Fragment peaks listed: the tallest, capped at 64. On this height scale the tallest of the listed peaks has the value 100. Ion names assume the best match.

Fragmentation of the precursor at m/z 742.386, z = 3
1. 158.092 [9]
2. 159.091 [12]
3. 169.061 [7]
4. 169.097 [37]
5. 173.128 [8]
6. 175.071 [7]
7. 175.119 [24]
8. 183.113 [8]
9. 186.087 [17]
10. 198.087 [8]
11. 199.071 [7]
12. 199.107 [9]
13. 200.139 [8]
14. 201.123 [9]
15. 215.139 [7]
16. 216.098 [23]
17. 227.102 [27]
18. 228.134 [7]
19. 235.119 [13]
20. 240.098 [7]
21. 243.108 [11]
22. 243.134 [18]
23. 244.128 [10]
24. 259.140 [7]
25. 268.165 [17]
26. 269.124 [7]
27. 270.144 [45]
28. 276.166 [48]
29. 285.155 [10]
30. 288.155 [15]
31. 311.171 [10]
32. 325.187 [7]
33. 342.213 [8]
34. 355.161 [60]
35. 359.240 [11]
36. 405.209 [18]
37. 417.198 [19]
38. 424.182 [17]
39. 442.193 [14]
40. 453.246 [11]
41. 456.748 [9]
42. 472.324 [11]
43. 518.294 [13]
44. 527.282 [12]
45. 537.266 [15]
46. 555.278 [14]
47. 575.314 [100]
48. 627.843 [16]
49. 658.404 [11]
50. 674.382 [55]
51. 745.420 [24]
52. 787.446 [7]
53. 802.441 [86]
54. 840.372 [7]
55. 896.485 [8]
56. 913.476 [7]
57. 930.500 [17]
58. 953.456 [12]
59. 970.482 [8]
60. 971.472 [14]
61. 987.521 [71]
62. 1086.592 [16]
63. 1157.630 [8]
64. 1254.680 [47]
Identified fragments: y1+ +R = 175.119; y2+ +T = 276.166; y3+ +E = 405.209; y4+ +I = 518.294; y5+ +G = 575.314; y6+ +V = 674.382; y7+ +A = 745.420; y8+ +G = 802.441; y9+ +Q = 930.500; y10+ +G = 987.521; y11+ +V = 1086.592; y12+ +A = 1157.630; y13+ +P = 1254.680; y13++ = 627.843; b2+ +SS = 175.071; b3+ +I = 288.155; b4+ +E = 417.198; b9+ = 971.472; y1-NH3+ = 158.092; y2-NH3+ = 259.140; y9-NH3+ = 913.476; y9-H2O++ = 456.748; b3-H2O+ = 270.144; b8-H2O+ = 840.372; b9-H2O+ = 953.456; internal PA = 169.097; internal SI-CO = 173.128; internal SI-H2O = 183.113; internal GQ = 186.087; internal QS-H2O = 198.087; internal EP-CO = 199.107; internal SI = 201.123; internal IE-CO = 215.139; internal QS = 216.098; internal EP = 227.102; internal AVG = 228.134; internal GQG = 243.108; internal IE = 243.134; internal PAV = 268.165; internal VGQ = 285.155; internal PAVG = 325.187; internal PEQ = 355.161; internal PEQS = 442.193; internal PAVGQ = 453.246; internal PEQSL = 555.278
Leading candidate: SSIEPEQSLPAVGQGAVGIETR
Posterior probability: 99%
PTMs: none | Share of listed intensity explained: 84% | Bond coverage: 16 of 21 | Protein match: Porphobilinogen deaminase (hemC, B6EPK1) | Location: 186-207 | Species: Aliivibrio salmonicida | Residues whose order the peaks leave open: P5-L9

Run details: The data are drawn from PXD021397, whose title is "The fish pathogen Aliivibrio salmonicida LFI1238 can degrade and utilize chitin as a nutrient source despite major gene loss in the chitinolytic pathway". Derived from Aliivibrio salmonicida LFI1238. Cultures in minimal medium with 1% beta-chitin harvested at mid-exponential phase; supernatant, pellet and chitin-bound fractions; BugBuster lysis, TCA precipitation, short SDS-gel cleanup, in-gel trypsin digestion, C18 ZipTip; label-free LC-MS/MS on Q Exactive. Cleaved with trypsin. Data were collected with HCD fragmentation on Q Exactive.